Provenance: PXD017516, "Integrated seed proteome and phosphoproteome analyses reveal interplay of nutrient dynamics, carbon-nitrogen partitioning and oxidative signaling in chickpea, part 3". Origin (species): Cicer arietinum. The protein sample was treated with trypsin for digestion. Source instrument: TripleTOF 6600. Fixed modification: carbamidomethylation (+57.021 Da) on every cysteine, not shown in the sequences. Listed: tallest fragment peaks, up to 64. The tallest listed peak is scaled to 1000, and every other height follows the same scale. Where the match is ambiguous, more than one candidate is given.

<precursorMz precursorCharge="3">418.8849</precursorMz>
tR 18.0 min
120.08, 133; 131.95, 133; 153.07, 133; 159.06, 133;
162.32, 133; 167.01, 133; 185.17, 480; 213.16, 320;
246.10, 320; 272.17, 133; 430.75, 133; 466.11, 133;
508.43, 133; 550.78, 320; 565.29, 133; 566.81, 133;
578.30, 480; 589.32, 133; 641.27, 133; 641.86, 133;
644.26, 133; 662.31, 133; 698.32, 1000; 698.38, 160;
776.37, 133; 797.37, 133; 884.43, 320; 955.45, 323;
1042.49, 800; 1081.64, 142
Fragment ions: 698.32 [y6] | 884.43 [y8] | 955.45 [y9] | 1042.49 [y10] | 213.16 [b2] | 185.17 [a2]
Best candidate: VLSASVAEHEGR, high
Mods: none; Elemental formula: C52H87N17O19; Calculated monoisotopic mass: 1253.6364 Da; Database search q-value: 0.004; Protein match: PsbP domain-containing protein 4, chloroplastic isoform X1 (LOC101493431, A0A1S2YC17); Neutral mass: 1253.633 Da